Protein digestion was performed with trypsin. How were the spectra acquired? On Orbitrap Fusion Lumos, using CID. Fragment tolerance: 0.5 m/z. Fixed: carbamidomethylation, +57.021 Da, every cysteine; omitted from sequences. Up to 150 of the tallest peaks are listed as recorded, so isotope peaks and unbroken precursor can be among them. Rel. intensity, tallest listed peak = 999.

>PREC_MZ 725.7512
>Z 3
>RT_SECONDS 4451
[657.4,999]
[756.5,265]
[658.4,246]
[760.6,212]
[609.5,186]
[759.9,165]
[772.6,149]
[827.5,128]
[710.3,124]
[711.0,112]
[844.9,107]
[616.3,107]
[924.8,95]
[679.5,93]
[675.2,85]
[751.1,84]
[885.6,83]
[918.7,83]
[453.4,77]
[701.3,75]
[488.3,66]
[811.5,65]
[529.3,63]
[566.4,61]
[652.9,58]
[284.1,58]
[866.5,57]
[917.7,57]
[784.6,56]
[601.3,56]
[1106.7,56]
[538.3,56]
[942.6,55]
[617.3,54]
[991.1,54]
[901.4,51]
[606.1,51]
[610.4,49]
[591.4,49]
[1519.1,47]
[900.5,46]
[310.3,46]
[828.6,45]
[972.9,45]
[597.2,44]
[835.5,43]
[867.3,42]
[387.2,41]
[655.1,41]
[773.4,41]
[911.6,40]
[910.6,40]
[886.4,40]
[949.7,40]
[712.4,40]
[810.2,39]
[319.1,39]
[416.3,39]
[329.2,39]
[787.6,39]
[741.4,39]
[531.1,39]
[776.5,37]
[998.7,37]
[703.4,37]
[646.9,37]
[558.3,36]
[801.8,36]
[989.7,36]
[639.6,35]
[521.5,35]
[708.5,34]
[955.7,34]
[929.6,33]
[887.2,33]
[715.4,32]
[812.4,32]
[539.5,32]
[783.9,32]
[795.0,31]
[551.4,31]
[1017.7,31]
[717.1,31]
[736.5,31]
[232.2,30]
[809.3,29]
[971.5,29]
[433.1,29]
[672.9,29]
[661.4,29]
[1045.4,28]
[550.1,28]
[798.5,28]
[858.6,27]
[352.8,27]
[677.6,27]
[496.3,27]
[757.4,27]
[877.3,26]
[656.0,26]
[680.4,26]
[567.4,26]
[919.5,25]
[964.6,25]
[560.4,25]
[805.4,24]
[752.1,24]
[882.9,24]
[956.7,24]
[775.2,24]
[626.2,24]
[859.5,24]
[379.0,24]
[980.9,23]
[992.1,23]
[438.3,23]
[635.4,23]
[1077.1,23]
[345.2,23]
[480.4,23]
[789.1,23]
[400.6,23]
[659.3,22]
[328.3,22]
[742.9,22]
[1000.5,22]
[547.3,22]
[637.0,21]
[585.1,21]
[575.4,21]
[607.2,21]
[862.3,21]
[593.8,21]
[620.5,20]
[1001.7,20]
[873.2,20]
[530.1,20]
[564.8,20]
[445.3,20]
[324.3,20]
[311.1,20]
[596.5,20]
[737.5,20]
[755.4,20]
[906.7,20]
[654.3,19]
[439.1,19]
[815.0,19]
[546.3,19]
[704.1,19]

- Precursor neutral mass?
  Subtract 1.00728 from the m/z and multiply the result by 3: 2174.232 Da.

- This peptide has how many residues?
  Residues: 22.

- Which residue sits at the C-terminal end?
  Arginine (R)

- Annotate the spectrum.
  232.2 -> y2, 319.1 -> y3, 560.4 -> y5, 657.4 -> y6, 756.5 -> y7, 827.5 -> y8, 924.8 -> y19++, 328.3 -> b3, 609.5 -> b6, 918.7 -> b9, 989.7 -> b10, 675.2 -> b14++, 710.3 -> b15++, 759.9 -> b16++, 310.3 -> b3-H2O, 591.4 -> b6-H2O, 751.1 -> b16-H2O++, 610.4 -> b6 isotope, 658.4 -> y6 isotope, 757.4 -> y7 isotope, 828.6 -> y8 isotope

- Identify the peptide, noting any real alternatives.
  1) ITLPLAPLVAACGAAVPQLSGR (0.99)